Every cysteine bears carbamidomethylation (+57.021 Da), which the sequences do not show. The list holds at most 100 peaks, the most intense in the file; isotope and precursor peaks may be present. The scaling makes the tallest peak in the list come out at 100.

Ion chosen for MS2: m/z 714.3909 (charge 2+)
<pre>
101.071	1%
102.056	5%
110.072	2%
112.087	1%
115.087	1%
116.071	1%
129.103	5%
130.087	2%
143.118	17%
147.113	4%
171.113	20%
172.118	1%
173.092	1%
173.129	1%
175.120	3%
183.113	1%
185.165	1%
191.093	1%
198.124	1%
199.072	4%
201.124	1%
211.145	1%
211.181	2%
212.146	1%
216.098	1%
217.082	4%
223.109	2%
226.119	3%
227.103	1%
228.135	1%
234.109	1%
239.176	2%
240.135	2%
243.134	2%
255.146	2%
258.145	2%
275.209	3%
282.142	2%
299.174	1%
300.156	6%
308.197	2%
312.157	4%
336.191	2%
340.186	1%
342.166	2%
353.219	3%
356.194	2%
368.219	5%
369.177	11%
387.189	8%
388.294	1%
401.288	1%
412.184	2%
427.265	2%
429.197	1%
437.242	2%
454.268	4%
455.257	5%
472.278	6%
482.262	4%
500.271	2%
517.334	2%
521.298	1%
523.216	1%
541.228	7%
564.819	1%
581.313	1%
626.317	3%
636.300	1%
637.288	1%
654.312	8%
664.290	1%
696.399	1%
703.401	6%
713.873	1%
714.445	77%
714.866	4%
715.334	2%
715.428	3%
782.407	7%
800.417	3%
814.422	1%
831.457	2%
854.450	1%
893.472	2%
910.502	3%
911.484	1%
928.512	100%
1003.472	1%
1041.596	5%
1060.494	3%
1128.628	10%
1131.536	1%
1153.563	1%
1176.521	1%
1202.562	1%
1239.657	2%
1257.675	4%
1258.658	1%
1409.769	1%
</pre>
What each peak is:
- y1, 147.11
- y2, 275.21
- y3, 388.29
- y4, 517.33
- y6, 703.40
- y7, 831.46
- y8, 928.51
- y9, 1041.60
- y9++, 521.30
- y10, 1128.63
- y10++, 564.82
- y11, 1257.68
- b2, 171.11
- b3, 300.16
- b4, 387.19
- b5, 500.27
- b8, 782.41
- y1-H2O, 129.10
- y1-NH3, 130.09
- y8-H2O, 910.50
- y8-NH3, 911.48
- y11-H2O, 1239.66
- b3-H2O, 282.14
- b4-H2O, 369.18
- b5-H2O, 482.26
- a2, 143.12
- a5, 472.28
- internal SL-CO, 173.13
- internal SL-H2O, 183.11
- internal PQ-CO, 198.12
- internal ES-H2O, 199.07
- internal SL, 201.12
- internal LP, 211.15
- internal ES, 217.08
- internal PQ, 226.12
- internal LE, 243.13
- internal PQGE, 412.18
- internal GEEI, 429.20
- internal PQGEE, 541.23
- internal PQGEEI, 654.31
- imm Q, 101.07
- imm E, 102.06
- b2 iso1, 172.12
Proposed peptide: GLESLPQGEEIKK, probability 99%
PTMs: none
Calculated mass: 1426.7668 Da
Cleavages seen: 11 of 12
Source protein: Isocitrate dehydrogenase [NADP] (icd2, A0ABY3ZAJ5)
Taxon: Streptomyces rimosus
Neutral mass: 1426.767 Da
Order not shown by the fragments: G1-L2

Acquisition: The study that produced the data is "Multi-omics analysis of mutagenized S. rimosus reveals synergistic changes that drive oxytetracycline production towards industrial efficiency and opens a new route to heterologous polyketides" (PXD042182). Sample origin: Streptomyces rimosus subsp. rimosus. Sample details: material: cells. For digestion, trypsin was used. The mass spectrometer used for acquisition was Q Exactive HF. Multiply charged fragments may be listed at their singly charged m/z, since the data were charge-deconvoluted.